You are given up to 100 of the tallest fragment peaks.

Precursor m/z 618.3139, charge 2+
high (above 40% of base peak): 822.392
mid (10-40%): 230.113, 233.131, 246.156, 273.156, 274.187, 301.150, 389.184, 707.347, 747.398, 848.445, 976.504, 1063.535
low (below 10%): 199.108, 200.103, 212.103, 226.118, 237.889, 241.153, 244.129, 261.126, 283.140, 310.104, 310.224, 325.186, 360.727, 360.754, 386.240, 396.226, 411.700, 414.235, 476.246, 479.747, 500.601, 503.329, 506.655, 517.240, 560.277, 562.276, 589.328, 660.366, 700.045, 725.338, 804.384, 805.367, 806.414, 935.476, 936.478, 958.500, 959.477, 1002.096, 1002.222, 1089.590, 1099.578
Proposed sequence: TAGAIPYQQMR
ID confidence: 0.99
Intensity explained: 48%
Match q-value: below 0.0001
From protein: Thioredoxin 1 (trx1, Q8KEA4)
Taxon: Chlorobaculum tepidum
Measured neutral mass: 1234.613 Da
What each peak is: internal-AGA at 200.10, b3-H2O at 212.10, b3 at 230.11, a4 at 273.16, b4-H2O at 283.14, b4 at 301.15, a5 at 386.24, b5-H2O at 396.23, y6++ at 411.70, b5 at 414.24, internal-PYQQ at 517.24, y4 at 562.28, y5 at 725.34, y6-NH3 at 805.37, y6 at 822.39, y7 at 935.48, y9 at 1063.54
Probably mixed in: M[Oxidation]LQTSAISDVR, charge 2, m/z 618.82; its peaks: b2 at 261.13, y2 at 274.19, b3 at 389.18, y4 at 476.25, y5 at 589.33, y6 at 660.37, y7 at 747.40, y8 at 848.45, y9 at 976.50, y10 at 1089.59

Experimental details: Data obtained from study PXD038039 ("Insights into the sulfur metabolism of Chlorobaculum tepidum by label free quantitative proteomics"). Source organism: Chlorobaculum tepidum TLS. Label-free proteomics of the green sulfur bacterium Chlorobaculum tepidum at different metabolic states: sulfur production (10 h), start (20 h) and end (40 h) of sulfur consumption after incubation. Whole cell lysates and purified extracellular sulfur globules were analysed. Recorded for this sample: material: whole cell lysate; time: 40 hours post incubation. Enzyme used for proteolysis: trypsin. Fragmentation mode: HCD.